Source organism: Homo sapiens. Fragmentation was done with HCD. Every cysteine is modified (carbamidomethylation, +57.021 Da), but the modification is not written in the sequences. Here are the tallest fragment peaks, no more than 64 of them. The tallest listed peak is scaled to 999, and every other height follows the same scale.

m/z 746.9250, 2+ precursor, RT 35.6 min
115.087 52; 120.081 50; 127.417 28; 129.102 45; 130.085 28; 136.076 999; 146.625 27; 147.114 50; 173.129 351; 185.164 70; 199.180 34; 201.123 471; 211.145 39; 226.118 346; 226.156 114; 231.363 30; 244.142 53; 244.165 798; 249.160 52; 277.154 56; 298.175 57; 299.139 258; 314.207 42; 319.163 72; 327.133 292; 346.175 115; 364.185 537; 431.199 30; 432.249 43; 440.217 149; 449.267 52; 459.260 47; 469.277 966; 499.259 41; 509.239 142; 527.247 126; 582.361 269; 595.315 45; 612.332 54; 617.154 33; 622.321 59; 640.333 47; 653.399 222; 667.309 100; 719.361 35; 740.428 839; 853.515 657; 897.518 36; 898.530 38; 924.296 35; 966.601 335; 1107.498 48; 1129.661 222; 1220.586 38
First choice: SLYYLLSALPQPK
Conf.: 0.99
PTMs: none | Monoisotopic mass: 1491.8337 Da | Cleavages seen: 10 of 12
Matched peaks:
136.076	imm(Y)
469.277	y4
740.428	y7
244.165	y2
853.515	y8
364.185	b3
201.123	b2
173.129	a2
226.118	int. PQ
966.601	y9
327.133	int. YY
582.361	y5
299.139	int. YY-CO
653.399	y6
1129.661	y10
440.217	int. LYY
509.239	b4-H2O
527.247	b4
346.175	b3-H2O
226.156	y2-H2O
622.321	b5-H2O
277.154	int. LY
249.160	int. LY-CO
147.114	y1
640.333	b5
129.102	y1-H2O
314.207	int. LLS
211.145	int. LP
130.085	y1-NH3